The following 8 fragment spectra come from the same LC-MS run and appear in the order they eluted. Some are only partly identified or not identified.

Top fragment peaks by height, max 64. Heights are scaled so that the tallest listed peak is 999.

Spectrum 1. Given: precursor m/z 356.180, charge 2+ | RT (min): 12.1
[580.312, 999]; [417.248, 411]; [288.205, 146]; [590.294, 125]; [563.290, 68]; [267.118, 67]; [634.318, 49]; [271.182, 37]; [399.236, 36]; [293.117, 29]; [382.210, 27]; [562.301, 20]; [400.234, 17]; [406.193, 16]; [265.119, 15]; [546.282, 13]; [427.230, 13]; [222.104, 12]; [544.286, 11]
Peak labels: none
Top candidate: unassigned

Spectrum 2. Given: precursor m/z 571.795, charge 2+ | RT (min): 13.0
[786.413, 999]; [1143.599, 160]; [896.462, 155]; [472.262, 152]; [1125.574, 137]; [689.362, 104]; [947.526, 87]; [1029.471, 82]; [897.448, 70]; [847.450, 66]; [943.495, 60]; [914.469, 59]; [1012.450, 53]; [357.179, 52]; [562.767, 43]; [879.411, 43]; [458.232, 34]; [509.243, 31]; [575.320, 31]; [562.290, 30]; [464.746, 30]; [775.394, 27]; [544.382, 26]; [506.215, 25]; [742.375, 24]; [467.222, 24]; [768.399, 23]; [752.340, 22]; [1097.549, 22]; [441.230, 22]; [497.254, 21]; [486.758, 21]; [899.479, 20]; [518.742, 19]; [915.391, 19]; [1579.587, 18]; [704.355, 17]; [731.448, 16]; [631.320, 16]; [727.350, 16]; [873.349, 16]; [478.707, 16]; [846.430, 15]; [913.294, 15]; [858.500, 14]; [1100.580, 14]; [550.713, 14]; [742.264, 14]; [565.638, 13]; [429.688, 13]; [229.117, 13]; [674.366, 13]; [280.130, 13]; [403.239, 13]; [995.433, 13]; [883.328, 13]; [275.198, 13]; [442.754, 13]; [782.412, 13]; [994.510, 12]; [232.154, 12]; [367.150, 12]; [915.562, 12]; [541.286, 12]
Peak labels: 575.320 (y_5); 689.362 (y_6); 786.413 (y_7); 914.469 (y_8); 229.117 (b_2); 357.179 (b_3); 768.399 (y_7-18); 896.462 (y_8-18); 897.448 (y_8-17)
Top candidate: LDQPNTALDR (confidence 80%)

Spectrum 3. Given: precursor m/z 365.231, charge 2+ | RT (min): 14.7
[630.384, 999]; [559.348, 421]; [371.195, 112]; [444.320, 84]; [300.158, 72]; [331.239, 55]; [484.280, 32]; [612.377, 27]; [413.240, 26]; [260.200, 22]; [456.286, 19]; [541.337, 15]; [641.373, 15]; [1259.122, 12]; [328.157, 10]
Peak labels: 260.200 (y_2); 331.239 (y_3); 444.320 (y_4); 559.348 (y_5); 630.384 (y_6); 541.337 (y_5-18); 612.377 (y_6-18); 300.158 (int. ADL); 371.195 (int. ADLA); 413.240 (int. DLAL)
Top candidate: VADLALK (confidence 98%)

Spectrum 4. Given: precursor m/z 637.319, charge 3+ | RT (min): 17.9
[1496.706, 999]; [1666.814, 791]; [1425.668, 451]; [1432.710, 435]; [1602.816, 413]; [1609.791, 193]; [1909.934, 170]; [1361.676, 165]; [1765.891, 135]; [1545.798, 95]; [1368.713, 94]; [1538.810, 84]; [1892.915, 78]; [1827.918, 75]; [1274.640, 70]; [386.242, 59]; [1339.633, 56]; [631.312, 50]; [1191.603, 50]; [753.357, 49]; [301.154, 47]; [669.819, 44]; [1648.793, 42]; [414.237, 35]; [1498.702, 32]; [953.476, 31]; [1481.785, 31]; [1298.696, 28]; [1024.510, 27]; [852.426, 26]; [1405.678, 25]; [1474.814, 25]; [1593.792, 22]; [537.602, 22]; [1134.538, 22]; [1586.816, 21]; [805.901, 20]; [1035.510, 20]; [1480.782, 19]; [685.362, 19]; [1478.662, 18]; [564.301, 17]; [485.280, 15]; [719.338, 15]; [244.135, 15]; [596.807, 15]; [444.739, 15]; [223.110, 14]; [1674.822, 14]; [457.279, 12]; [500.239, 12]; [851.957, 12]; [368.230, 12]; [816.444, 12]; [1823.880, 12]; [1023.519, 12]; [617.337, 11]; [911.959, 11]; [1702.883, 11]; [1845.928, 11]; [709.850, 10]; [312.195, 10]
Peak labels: none
Top candidate: no reliable match

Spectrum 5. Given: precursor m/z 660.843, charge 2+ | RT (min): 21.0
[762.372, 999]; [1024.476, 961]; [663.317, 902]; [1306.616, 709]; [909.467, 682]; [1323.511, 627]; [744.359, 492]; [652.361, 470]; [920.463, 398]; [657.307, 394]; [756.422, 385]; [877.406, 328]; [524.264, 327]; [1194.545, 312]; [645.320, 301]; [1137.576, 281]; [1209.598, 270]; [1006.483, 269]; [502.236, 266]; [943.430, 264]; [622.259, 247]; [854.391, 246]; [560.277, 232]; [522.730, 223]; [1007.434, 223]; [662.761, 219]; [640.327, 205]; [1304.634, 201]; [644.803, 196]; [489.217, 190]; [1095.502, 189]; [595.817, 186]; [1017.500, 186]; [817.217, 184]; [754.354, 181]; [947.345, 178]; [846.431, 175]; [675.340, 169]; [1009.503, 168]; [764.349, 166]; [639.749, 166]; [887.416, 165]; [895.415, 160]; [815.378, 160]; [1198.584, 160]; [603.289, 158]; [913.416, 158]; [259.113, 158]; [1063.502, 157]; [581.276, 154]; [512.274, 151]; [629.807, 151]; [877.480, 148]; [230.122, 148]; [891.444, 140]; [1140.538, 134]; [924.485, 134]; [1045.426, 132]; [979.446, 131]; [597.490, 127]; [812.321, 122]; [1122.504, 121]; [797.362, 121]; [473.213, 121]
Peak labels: none
Top candidate: unknown

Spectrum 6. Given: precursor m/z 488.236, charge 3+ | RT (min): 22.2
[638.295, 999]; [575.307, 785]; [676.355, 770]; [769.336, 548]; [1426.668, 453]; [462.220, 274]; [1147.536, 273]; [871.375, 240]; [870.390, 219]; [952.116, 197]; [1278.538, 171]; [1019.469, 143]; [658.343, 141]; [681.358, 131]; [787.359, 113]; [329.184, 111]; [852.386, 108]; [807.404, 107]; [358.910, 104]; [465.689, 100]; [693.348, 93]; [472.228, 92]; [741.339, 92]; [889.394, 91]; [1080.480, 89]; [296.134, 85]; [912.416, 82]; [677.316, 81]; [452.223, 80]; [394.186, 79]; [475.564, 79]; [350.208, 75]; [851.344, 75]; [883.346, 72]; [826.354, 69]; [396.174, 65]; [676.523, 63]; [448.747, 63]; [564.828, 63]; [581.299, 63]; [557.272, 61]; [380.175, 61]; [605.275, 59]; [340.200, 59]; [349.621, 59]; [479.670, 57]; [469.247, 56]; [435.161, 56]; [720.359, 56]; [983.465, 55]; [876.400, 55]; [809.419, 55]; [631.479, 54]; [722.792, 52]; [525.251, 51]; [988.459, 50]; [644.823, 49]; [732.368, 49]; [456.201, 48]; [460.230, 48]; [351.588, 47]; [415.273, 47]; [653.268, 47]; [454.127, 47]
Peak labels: 462.220 (y_4); 575.307 (y_5); 676.355 (y_6); 807.404 (y_7); 1019.469 (y_9); 787.359 (b_6); 329.184 (y_3-18); 658.343 (y_6-18); 638.295 (b_5-18); 769.336 (b_6-18); 870.390 (b_7-18); 871.375 (b_7-17); 983.465 (b_8-18); 472.228 (int. KPDM)
Top candidate: EWKPDMTLDEAK (confidence 90%)

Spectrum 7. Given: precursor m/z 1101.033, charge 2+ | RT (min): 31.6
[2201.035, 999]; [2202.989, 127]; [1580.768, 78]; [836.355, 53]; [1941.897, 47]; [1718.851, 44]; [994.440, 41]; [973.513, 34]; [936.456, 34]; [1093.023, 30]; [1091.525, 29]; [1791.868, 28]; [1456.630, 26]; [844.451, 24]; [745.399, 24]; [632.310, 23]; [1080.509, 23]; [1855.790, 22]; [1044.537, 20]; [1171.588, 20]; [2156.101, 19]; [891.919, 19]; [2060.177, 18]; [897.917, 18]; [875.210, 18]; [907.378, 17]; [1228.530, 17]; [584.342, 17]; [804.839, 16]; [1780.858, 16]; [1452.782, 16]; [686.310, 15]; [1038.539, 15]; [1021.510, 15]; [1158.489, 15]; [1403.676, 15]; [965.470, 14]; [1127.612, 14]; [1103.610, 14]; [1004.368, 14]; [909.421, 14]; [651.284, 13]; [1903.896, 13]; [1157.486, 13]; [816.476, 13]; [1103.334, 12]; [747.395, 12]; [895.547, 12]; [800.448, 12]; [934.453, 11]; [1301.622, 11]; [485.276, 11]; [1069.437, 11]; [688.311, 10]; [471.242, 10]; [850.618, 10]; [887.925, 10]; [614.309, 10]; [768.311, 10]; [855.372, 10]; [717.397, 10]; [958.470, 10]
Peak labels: none
Top candidate: none found

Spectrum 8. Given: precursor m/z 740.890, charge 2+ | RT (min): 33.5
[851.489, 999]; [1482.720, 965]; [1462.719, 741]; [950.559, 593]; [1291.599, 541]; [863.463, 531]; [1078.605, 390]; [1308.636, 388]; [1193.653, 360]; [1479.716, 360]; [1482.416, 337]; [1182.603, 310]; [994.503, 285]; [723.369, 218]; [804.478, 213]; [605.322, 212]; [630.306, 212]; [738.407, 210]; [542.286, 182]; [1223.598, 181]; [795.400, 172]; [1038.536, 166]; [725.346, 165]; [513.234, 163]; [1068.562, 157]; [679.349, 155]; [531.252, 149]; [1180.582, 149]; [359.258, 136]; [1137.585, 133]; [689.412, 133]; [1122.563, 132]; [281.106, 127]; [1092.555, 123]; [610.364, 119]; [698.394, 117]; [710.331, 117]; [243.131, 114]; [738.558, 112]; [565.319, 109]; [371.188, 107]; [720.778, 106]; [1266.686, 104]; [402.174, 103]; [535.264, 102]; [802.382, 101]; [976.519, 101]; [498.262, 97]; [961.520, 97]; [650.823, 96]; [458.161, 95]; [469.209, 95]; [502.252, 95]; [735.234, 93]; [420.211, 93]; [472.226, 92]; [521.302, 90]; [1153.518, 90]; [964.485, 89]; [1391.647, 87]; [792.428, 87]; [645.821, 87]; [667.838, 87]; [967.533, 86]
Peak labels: 738.407 (y_6); 851.489 (y_7); 950.559 (y_8); 1078.605 (y_9); 1193.653 (y_10); 630.306 (b_6); 513.234 (b_5-18)
Top candidate: STVDQVLEYSLVK (confidence 75%)

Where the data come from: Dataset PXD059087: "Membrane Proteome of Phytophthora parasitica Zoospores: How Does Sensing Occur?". This one is from Phytophthora nicotianae. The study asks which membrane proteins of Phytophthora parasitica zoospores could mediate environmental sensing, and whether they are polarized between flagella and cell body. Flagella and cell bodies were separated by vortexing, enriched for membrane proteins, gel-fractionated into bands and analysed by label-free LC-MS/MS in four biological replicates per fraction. Flagella and cell bodies separated, membrane proteins enriched (Mem-PER kit), SDS-PAGE gel bands trypsin-digested, C18 desalted; nanoElute C18 Aurora column, timsTOF Pro, positive DDA-PASEF, PEAKS label-free quantification. The sample: material: zoospore flagella membrane fraction; time: zoospore stage; medium: V8 liquid medium, then 2% water agar for 7 days, zoospores released in water; extract: membrane-enriched (Mem-PER), SDS-PAGE gel band in-gel tryptic digest. The protease used was trypsin. Measurements were performed with timsTOF Pro as the instrument.